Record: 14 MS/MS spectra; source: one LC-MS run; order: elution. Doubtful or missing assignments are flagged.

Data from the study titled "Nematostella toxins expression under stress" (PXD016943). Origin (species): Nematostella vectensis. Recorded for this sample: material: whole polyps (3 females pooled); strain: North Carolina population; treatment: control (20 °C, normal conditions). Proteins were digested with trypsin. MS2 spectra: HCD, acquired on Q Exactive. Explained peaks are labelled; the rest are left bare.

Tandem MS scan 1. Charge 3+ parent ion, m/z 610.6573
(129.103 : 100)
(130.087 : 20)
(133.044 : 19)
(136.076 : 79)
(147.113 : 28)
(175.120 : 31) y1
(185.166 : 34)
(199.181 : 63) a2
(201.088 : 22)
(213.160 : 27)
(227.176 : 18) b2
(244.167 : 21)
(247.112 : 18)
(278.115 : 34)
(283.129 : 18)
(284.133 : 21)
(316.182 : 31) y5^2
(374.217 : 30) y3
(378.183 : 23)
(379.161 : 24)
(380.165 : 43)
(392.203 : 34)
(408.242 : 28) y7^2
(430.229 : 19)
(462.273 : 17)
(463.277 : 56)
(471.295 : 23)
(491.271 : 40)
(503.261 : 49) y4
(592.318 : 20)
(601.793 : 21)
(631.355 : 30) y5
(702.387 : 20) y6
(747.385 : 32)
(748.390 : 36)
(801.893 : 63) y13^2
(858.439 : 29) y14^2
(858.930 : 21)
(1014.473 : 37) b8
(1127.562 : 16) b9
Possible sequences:
  IIEEREEDLAKEAQR selected as M+1 (99%)
Calculated monoisotopic mass: 1827.9327 Da; Explained intensity: 34%; Order not fixed by the main ion series: E3-D8, A13-Q14

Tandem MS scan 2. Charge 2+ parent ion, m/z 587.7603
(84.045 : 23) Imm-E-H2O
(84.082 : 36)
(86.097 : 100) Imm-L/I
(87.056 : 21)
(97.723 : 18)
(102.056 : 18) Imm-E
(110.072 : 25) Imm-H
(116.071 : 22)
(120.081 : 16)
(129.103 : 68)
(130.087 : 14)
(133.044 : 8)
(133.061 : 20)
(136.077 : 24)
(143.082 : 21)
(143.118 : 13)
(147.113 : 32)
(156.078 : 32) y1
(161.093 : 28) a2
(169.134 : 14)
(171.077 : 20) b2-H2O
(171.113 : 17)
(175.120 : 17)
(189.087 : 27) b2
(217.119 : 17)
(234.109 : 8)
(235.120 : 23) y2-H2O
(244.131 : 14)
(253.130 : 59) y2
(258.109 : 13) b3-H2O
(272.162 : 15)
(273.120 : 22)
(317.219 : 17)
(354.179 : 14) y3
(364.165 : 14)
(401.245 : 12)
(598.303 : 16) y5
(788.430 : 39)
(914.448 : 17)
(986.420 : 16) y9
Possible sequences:
  STSDGELMTPH (99%)
Calculated monoisotopic mass: 1173.4972 Da; Mass error: +7.5 ppm; Explained intensity: 44%; Order not fixed by the main ion series: S1-T2, S3-E6, L7-M8

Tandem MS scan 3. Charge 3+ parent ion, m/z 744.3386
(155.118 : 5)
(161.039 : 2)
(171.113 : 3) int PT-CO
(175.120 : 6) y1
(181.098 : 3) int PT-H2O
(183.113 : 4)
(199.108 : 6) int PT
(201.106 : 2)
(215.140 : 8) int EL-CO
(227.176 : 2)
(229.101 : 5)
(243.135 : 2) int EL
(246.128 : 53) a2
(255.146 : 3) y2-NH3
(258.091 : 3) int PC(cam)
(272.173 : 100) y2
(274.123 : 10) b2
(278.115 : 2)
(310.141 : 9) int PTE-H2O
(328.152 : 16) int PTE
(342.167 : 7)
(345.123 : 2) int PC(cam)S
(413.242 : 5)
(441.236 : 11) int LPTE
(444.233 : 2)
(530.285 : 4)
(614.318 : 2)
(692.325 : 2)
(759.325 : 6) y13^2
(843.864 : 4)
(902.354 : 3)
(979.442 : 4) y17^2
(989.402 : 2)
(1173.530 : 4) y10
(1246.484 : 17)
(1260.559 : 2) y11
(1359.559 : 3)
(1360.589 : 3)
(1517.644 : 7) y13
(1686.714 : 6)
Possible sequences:
  C(cam)LPTELPC(cam)SPTSSNHYDPR (90%)
Calculated monoisotopic mass: 2229.9783 Da; Mass error: +7.0 ppm; Explained intensity: 76%; Order not fixed by the main ion series: C1-L2, P3-L6, P7-C8, P10-D17

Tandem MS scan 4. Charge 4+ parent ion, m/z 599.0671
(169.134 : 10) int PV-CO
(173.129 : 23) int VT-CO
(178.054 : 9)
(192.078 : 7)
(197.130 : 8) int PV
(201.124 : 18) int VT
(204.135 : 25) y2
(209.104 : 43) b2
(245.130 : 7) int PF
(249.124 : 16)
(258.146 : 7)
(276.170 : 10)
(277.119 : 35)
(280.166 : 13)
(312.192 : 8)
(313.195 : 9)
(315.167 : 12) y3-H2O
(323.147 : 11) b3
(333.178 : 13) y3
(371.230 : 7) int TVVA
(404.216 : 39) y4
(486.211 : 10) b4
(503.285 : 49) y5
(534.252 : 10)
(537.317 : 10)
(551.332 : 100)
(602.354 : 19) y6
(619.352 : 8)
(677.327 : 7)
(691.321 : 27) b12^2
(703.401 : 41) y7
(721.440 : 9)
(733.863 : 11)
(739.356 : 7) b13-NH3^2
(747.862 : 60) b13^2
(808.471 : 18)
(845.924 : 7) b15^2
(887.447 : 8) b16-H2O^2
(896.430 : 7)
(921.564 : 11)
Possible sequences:
  AHNYLGQTDHPFLPVTVVAEGK (99%)
Calculated monoisotopic mass: 2392.2175 Da; Mass error: +9.1 ppm; Explained intensity: 59%; Order not fixed by the main ion series: A1-H2, L5-F12, P14-V15, G21-K22

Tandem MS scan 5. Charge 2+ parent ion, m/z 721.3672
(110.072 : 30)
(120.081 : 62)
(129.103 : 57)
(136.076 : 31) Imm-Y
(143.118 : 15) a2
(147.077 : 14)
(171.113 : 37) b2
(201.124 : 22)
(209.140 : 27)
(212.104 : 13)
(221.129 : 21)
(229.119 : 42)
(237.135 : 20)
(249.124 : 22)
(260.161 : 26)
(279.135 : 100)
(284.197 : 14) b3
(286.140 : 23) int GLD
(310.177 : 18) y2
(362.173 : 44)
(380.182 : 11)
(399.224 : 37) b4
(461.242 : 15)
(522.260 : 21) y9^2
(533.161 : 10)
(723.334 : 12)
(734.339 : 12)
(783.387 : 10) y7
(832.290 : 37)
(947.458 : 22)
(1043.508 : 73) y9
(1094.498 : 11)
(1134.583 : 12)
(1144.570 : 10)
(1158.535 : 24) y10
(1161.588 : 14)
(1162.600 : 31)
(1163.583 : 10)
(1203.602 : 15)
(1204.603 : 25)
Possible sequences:
  LGLDPYDTTGVKY (80%)

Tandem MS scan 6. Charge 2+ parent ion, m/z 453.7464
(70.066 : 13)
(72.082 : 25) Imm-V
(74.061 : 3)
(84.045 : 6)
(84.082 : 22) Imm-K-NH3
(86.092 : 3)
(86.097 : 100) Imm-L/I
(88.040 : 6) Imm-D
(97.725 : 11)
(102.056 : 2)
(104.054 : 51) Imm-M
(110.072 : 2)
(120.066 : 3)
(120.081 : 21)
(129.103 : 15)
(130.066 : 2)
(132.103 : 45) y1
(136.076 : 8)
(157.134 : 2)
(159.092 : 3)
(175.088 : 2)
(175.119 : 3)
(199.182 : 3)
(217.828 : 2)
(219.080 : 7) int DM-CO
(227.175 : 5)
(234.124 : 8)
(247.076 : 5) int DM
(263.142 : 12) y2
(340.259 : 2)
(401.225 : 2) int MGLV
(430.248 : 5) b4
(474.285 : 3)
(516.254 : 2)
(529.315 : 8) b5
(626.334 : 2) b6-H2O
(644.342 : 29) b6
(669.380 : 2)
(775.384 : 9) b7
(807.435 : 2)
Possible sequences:
  KMGLVDML (95%)
Calculated monoisotopic mass: 905.4714 Da; Mass error: +7.5 ppm; Explained intensity: 72%; Order not fixed by the main ion series: K1-L4

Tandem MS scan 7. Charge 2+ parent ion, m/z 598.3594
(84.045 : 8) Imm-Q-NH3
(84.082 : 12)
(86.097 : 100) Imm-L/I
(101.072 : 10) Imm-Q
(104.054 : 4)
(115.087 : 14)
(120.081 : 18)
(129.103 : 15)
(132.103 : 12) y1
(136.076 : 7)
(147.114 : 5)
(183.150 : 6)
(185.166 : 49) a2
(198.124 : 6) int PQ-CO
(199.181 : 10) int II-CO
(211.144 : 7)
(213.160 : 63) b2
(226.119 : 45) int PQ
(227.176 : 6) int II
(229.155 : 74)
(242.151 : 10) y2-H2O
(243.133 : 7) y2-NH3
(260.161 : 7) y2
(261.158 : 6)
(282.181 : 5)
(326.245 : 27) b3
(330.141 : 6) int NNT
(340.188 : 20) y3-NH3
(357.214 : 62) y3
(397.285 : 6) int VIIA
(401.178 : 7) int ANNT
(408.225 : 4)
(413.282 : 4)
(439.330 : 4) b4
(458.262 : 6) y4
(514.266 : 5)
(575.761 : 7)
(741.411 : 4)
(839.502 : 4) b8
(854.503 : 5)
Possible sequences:
  LVIIANNTPQL (99%)
Calculated monoisotopic mass: 1194.6972 Da; Mass error: +5.9 ppm; Explained intensity: 70%; Order not fixed by the main ion series: L1-V2, A5-N7

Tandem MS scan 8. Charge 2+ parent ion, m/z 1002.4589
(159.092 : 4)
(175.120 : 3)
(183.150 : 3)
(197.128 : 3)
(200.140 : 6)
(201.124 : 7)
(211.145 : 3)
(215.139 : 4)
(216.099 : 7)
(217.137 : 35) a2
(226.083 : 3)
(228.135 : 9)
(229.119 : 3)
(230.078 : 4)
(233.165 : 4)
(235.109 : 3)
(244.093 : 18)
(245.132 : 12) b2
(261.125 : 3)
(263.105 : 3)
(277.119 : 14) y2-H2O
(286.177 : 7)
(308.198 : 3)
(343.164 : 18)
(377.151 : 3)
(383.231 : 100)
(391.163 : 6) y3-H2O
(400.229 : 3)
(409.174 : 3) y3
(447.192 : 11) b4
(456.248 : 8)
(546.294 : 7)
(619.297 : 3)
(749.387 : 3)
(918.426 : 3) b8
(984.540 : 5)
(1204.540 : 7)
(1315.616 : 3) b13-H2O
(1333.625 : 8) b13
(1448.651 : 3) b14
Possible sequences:
  MISDIDKDGSGTIDFNEF (90%)
Calculated monoisotopic mass: 2002.8830 Da; Mass error: +10.1 ppm; Explained intensity: 28%; Order not fixed by the main ion series: M1-I2, S3-D4, I5-D8, G9-I13, N16-F18

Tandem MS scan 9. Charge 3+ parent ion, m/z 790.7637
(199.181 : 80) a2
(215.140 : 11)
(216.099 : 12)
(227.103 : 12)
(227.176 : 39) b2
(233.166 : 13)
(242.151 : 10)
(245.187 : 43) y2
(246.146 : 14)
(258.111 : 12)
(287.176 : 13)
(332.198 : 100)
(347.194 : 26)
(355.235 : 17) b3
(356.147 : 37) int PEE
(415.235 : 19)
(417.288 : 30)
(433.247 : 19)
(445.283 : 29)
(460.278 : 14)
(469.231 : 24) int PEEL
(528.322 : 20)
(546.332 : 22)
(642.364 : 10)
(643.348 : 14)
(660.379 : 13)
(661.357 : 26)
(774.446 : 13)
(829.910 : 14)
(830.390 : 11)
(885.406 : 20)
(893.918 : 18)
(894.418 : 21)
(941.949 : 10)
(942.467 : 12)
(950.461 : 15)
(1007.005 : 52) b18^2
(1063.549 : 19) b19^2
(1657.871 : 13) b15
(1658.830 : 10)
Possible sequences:
  LLQEGETIEGLHHLSPEELLL (90%)
Calculated monoisotopic mass: 2369.2478 Da; Mass error: +9.0 ppm; Explained intensity: 36%; Order not fixed by the main ion series: E4-S15, P16-E18

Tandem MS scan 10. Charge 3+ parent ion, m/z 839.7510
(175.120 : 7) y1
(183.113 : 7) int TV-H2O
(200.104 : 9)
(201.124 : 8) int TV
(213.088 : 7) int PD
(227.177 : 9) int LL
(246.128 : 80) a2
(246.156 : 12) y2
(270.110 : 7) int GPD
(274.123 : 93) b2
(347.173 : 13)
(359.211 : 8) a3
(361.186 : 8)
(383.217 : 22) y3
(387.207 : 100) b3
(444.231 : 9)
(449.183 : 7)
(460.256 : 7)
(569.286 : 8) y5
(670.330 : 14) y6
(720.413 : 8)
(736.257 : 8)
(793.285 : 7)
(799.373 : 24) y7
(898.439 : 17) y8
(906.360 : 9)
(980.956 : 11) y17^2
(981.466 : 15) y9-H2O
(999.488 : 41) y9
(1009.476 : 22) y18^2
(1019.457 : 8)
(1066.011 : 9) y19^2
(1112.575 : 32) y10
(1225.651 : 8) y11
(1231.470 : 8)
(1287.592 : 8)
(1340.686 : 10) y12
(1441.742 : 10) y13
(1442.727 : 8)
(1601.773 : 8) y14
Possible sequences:
  C(cam)LLLGPDFC(cam)TDIITVETADHAR (99%)
Calculated monoisotopic mass: 2516.2039 Da; Mass error: +10.8 ppm; Explained intensity: 84%; Order not fixed by the main ion series: C1-L2, P6-F8, A18-D19

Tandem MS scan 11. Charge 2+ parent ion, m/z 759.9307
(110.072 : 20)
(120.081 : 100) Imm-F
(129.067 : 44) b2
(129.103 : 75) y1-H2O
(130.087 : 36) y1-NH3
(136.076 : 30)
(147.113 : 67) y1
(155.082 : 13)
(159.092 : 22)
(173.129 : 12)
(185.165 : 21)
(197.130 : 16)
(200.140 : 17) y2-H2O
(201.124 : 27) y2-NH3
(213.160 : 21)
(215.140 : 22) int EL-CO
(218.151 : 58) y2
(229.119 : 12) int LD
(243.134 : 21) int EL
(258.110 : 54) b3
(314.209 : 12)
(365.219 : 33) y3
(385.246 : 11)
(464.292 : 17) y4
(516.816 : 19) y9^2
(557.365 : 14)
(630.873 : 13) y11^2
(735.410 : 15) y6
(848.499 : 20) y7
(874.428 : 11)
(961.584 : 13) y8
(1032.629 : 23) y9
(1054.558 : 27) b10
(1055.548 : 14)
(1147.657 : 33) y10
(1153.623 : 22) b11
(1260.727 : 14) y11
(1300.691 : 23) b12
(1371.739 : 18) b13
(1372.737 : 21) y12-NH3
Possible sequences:
  GAELDALIRDVFAK selected as M+1 (99%)
Calculated monoisotopic mass: 1516.8249 Da; Explained intensity: 80%; Order not fixed by the main ion series: G1-A2, R9-D10

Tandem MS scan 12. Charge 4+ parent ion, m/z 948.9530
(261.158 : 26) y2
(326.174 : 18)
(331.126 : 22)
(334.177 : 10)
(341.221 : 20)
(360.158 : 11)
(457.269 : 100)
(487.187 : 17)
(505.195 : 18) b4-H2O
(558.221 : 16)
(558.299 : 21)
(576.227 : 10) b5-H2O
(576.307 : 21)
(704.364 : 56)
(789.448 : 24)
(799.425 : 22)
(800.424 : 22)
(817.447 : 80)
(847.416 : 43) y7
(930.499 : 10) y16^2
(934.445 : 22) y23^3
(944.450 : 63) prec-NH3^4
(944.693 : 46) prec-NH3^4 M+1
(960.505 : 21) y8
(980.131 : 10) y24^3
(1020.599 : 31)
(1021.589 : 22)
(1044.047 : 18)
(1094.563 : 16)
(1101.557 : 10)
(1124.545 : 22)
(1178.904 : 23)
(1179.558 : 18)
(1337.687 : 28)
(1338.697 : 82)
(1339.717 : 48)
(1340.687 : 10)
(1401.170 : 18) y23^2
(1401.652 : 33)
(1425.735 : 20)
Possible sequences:
  EEYTAFLHPEEYEYMKDVVVEETLDDIDKNK selected as M+1 (60%)

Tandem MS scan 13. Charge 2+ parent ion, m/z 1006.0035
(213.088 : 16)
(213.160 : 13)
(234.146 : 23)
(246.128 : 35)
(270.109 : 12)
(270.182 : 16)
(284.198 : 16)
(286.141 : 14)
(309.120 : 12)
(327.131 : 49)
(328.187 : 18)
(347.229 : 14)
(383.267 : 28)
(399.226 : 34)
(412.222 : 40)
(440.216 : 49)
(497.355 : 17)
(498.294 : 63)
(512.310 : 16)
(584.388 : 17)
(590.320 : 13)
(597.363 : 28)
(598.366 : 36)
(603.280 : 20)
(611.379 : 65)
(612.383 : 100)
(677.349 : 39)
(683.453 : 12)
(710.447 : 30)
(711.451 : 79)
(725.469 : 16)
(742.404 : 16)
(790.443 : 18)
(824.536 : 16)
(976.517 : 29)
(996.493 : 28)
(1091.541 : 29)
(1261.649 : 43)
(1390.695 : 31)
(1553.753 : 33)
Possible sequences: unassigned

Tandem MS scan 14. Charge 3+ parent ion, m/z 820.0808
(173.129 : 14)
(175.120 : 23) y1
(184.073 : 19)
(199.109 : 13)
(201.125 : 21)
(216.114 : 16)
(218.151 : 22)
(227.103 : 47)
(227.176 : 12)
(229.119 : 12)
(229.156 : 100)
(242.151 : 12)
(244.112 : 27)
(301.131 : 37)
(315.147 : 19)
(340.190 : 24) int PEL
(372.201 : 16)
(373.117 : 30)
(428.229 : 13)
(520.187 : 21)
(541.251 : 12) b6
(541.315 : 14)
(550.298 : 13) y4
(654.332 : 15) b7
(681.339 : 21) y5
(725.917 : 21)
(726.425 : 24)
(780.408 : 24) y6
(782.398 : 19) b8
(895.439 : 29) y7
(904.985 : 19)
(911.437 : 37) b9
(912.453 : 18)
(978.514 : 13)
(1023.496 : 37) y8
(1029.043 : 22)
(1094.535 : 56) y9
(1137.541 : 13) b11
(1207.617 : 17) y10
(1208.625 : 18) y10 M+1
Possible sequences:
  GGHFAALQEPELLAQDVMEFVR selected as M+1 (85%)
Calculated monoisotopic mass: 2456.2158 Da; Explained intensity: 38%; Order not fixed by the main ion series: G1-A6, P10-E11, E19-V21